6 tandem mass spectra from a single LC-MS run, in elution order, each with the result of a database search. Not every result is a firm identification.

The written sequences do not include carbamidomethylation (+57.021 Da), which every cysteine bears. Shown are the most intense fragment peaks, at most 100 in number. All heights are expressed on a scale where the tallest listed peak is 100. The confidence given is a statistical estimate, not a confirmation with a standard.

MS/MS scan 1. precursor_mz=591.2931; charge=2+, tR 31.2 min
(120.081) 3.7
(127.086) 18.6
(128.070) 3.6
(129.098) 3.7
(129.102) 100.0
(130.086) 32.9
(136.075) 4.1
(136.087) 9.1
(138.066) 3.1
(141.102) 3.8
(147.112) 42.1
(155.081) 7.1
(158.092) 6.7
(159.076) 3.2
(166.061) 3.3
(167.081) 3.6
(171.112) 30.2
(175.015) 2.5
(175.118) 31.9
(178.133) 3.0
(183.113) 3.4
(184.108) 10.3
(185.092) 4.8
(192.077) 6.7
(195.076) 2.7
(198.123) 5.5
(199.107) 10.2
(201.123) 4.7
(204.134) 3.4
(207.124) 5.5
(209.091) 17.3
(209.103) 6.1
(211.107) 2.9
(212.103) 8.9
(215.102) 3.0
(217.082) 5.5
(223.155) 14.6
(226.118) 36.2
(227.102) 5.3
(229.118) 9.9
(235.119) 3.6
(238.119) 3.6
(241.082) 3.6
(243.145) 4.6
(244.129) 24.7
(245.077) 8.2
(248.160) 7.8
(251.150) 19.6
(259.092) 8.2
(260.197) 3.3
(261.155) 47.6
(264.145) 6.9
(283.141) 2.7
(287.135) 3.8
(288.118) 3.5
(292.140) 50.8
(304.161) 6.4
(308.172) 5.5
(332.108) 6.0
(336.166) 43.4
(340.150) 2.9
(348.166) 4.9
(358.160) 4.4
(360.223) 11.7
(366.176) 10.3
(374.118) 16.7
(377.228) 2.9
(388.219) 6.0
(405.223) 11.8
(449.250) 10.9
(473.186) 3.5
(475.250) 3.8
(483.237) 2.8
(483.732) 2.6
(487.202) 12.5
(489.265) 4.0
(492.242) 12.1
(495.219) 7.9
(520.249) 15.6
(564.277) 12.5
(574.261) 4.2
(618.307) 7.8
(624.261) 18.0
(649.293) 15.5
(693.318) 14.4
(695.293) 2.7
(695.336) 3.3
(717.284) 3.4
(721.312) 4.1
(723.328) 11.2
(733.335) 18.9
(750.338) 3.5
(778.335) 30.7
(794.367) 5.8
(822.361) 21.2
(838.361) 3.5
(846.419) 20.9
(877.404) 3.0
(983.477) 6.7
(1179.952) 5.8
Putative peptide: [Delta:H(2)C(2)]-TAHLDEEVNK, 90%
Explained intensity: 50%
Organism: Homo sapiens
Marked peaks: y1 at 147.112, y2 at 261.155, y3 at 360.223, y4 at 489.265, y5 at 618.307, y6 at 733.335, y7 at 846.419, y8 at 983.477, y8^2 at 492.242, b1 at 128.070, b2 at 199.107, b3 at 336.166, b4 at 449.250, b5 at 564.277, b6 at 693.318, b7 at 822.361, y1-18 at 129.102, y1-17 at 130.086, y2-18 at 243.145, y2-17 at 244.129, y8-18^2 at 483.237, y8-17^2 at 483.732, a2 at 171.112, a3 at 308.172, a7 at 794.367, internal-LDE-18 at 340.150, internal-LDE at 358.160, internal-HLD at 366.176, internal-DEE at 374.118, internal-DEEV at 473.186, internal-LDEE at 487.202, internal-HLDE at 495.219

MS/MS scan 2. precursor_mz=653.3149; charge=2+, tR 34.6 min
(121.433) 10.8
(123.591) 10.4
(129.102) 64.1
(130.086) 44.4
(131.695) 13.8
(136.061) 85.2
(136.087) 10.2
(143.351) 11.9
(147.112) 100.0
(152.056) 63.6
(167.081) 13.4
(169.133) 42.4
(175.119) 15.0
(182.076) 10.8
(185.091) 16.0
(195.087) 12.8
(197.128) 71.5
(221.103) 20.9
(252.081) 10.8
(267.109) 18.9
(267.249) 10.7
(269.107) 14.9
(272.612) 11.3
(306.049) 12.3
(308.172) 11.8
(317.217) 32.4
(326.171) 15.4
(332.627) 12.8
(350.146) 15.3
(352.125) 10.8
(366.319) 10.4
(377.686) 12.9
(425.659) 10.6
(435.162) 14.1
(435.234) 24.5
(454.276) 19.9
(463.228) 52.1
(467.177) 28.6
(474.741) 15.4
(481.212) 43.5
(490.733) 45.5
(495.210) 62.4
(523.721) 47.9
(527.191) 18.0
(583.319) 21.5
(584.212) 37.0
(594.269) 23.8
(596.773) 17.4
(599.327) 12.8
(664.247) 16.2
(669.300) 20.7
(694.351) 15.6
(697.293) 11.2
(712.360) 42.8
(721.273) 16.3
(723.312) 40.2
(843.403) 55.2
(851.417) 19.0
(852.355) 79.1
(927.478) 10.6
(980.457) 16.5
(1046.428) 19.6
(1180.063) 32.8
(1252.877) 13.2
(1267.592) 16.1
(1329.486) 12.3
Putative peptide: [Delta:H(2)C(2)]-IGEHMEEHGIK, 85%
Explained intensity: 58%
Organism: Homo sapiens
Marked peaks: y1 at 147.112, y3 at 317.217, y4 at 454.276, y5 at 583.319, y6 at 712.360, y7 at 843.403, y8 at 980.457, y8^2 at 490.733, b2 at 197.128, b3 at 326.171, b4 at 463.228, b5 at 594.269, b6 at 723.312, b7 at 852.355, b8^2 at 495.210, b9 at 1046.428, b9^2 at 523.721, y1-18 at 129.102, y1-17 at 130.086, y6-18 at 694.351, a2 at 169.133, a4 at 435.234, internal-HG at 195.087, internal-EH at 267.109, internal-HM at 269.107, internal-HGI at 308.172, internal-EHME at 527.191

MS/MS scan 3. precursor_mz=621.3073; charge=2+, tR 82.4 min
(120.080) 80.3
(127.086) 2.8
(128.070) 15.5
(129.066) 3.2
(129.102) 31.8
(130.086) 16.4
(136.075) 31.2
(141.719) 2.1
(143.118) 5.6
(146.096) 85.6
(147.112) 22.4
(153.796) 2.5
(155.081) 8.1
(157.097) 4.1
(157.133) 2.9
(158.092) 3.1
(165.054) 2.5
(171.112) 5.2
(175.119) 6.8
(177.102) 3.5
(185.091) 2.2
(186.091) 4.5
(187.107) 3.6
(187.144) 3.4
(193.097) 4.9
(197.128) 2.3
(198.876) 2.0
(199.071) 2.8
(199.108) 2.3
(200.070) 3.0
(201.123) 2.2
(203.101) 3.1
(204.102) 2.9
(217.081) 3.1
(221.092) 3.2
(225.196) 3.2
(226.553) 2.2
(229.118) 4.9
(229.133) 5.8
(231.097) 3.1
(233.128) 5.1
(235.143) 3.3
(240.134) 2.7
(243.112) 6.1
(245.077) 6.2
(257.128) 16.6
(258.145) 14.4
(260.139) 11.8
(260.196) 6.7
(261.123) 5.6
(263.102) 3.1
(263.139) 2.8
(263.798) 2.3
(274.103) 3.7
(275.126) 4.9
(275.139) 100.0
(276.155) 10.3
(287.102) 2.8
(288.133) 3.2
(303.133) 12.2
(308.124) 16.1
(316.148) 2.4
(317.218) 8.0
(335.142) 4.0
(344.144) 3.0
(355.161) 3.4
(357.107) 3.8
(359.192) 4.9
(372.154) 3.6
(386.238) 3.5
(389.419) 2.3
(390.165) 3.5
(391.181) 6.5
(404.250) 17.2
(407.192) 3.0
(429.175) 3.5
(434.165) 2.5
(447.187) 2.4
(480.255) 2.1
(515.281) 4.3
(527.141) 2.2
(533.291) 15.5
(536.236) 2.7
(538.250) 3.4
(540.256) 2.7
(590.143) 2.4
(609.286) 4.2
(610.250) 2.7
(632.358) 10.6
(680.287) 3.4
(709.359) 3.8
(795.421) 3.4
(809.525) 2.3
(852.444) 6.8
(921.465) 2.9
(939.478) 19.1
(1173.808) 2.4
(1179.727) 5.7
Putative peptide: [Delta:H(2)C(2)]-EFSGYVESGLK, 85%
Explained intensity: 61%
Organism: Homo sapiens
Marked peaks: y1 at 147.112, y2 at 260.196, y3 at 317.218, y4 at 404.250, y5 at 533.291, y6 at 632.358, y7 at 795.421, y8 at 852.444, y9 at 939.478, b2 at 303.133, b3 at 390.165, b4 at 447.187, b5 at 610.250, y1-18 at 129.102, y1-17 at 130.086, y4-18 at 386.238, y5-18 at 515.281, y5-18^2 at 258.145, y9-18 at 921.465, b3-18 at 372.154, b4-18 at 429.175, a1 at 128.070, a2 at 275.139, internal-GL-28 at 143.118, internal-GL at 171.112, internal-GY-28 at 193.097, internal-ES-18 at 199.071, internal-VE-28 at 201.123, internal-ES at 217.081, internal-GY at 221.092, internal-VE at 229.118, internal-YV-28 at 235.143, internal-YV at 263.139, internal-ESG at 274.103, internal-SGY at 308.124, internal-VES at 316.148, internal-SGYV at 407.192, imm. F at 120.080, imm. Y at 136.075

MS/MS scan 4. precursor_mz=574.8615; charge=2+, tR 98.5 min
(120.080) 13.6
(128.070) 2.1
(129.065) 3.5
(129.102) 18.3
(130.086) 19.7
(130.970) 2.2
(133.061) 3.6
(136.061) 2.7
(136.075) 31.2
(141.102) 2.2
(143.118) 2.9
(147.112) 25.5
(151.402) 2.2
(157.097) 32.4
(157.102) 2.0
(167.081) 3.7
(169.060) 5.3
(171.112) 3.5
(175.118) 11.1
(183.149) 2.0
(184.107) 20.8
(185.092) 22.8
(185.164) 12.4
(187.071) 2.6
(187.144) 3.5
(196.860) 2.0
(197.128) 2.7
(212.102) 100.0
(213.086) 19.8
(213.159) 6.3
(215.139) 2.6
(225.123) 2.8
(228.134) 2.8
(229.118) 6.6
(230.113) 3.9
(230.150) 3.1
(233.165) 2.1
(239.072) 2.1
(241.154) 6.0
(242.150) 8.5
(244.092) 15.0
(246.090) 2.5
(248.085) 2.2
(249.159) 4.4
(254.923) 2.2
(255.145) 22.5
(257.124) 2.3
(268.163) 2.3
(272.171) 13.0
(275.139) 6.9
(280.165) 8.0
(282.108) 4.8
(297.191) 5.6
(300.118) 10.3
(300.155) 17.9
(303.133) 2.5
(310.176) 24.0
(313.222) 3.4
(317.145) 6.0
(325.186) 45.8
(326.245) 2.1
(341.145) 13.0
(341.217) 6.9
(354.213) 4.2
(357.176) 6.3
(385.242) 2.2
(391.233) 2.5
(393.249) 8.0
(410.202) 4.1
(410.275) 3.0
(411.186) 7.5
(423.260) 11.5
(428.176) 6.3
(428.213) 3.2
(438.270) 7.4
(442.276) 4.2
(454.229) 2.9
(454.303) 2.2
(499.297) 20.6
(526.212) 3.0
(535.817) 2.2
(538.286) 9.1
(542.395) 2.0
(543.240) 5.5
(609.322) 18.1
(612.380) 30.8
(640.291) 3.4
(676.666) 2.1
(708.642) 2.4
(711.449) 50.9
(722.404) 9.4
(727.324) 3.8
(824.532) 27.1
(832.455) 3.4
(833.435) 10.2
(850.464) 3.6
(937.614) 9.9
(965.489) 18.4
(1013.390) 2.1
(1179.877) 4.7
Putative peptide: [Delta:H(2)C(2)]-ANLIVLGAVPR, 90%
Explained intensity: 41%
Organism: Homo sapiens
Marked peaks: y1 at 175.118, y2 at 272.171, y4 at 442.276, y5 at 499.297, y6 at 612.380, y7 at 711.449, y8 at 824.532, y9 at 937.614, b2 at 212.102, b3 at 325.186, b4 at 438.270, y2-17 at 255.145, y3-17 at 354.213, a2 at 184.107, a3 at 297.191, a4 at 410.275, internal-GAV at 228.134, internal-LGA at 242.150, internal-AVP at 268.163, internal-LIV at 326.245, internal-NLI at 341.217

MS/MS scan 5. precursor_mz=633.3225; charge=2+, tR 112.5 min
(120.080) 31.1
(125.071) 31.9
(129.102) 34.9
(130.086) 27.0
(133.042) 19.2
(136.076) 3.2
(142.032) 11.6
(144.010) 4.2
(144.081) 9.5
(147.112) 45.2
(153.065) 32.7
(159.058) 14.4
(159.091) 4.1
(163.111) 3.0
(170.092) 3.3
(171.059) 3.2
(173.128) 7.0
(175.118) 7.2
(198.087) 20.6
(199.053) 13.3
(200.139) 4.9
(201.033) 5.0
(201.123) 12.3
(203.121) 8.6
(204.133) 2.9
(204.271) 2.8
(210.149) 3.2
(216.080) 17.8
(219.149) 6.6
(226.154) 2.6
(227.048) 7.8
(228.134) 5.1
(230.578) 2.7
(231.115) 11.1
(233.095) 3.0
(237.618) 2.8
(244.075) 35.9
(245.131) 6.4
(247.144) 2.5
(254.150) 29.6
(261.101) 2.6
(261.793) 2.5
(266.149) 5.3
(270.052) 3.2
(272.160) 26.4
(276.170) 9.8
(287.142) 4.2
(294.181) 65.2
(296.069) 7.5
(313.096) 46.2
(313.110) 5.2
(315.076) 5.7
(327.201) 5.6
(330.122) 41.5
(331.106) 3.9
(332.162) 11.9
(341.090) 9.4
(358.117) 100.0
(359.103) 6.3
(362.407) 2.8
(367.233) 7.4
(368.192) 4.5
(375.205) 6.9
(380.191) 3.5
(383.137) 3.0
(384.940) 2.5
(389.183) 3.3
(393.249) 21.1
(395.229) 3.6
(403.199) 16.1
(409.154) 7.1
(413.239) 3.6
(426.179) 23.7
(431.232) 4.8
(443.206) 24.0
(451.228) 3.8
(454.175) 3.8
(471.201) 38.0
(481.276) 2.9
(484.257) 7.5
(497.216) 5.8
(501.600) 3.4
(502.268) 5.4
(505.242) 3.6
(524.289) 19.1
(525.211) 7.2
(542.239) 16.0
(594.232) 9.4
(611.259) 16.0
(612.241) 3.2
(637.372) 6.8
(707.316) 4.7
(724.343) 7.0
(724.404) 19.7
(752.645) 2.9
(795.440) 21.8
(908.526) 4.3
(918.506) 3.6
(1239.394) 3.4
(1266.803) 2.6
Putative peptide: [Delta:H(2)C(2)]-CGNIASIMVFK, 80%
Marked peaks: y1 at 147.112, y2 at 294.181, y3 at 393.249, y4 at 524.289, y5 at 637.372, y6 at 724.404, y7 at 795.440, y8 at 908.526, b2 at 244.075, b3 at 358.117, b4 at 471.201, b5 at 542.239, y1-18 at 129.102, y1-17 at 130.086, y2-18 at 276.170, b3-17 at 341.090, b4-17 at 454.175, b5-17 at 525.211, b6-18 at 611.259, b6-17 at 612.241, b7-18 at 724.343, a1 at 159.058, a2 at 216.080, a3 at 330.122, a4 at 443.206, internal-SI-28 at 173.128, internal-NI-28 at 200.139, internal-SI at 201.123, internal-MV-28 at 203.121, internal-VF-28 at 219.149, internal-NI at 228.134, internal-MV at 231.115, internal-IM at 245.131, internal-VF at 247.144, internal-IAS-18 at 254.150, internal-IAS at 272.160, internal-SIM at 332.162, internal-ASIM at 403.199, internal-SIMV at 431.232, imm. F at 120.080, imm. C(cam) at 133.042

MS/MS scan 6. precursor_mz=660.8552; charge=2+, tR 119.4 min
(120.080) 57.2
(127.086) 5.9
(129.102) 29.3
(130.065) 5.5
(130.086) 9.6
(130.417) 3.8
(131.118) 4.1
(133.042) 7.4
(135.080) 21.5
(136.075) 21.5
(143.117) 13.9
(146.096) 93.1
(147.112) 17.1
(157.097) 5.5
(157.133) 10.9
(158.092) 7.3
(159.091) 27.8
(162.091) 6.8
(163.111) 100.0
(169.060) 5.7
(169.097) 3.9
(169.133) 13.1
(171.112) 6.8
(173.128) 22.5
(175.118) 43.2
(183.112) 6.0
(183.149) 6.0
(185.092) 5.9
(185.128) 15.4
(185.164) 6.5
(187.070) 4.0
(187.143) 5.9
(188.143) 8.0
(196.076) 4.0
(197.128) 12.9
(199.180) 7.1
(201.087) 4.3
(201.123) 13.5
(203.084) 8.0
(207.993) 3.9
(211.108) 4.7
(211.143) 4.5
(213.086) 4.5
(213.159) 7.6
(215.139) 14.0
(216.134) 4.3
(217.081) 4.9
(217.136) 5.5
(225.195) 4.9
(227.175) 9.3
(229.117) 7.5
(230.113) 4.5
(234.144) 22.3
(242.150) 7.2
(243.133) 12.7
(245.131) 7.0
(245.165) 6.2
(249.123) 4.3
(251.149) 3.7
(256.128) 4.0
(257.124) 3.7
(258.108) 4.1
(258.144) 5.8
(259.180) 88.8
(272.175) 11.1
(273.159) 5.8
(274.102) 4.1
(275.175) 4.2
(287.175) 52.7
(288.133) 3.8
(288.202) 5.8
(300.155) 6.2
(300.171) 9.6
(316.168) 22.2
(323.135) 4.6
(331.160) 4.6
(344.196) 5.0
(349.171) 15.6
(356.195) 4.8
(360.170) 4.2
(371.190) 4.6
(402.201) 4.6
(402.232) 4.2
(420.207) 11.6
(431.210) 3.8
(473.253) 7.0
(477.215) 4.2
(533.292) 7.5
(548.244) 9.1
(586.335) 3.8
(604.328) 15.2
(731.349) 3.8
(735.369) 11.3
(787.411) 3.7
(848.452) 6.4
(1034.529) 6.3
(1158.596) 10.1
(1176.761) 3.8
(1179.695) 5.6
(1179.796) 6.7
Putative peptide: [Delta:H(2)C(2)]-LFWLMALADSK, 85%
Explained intensity: 38%
Organism: Homo sapiens
Marked peaks: y1 at 147.112, y2 at 234.144, y3 at 349.171, y4 at 420.207, y5 at 533.292, y6 at 604.328, y7 at 735.369, y8 at 848.452, y9 at 1034.529, b2 at 287.175, b3 at 473.253, b4 at 586.335, y1-18 at 129.102, y1-17 at 130.086, y2-18 at 216.134, y3-18 at 331.160, y4-18 at 402.201, y5-18^2 at 258.144, a2 at 259.180, internal-ADS at 274.102, internal-LAD at 300.155, internal-LMA at 316.168, internal-ALAD at 371.190, internal-WLM at 431.210, imm. F at 120.080, imm. W at 159.091

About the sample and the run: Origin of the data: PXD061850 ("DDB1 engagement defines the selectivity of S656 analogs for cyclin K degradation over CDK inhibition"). Origin (species): Homo sapiens. The study characterises S656, a molecular glue degrader that drives CRL4-dependent degradation of cyclin K, found in a phenotypic screen of primary acute myeloid leukemia specimens. Whole-proteome mass spectrometry compared OCI-AML5 cells treated for 5 hours with 8 µM S656 or DMSO vehicle in biological triplicate. Recorded for this sample: strain: OCI-AML5; material: cells. Protease used: trypsin. The spectra come from Q Exactive HF, and fragmentation was by HCD.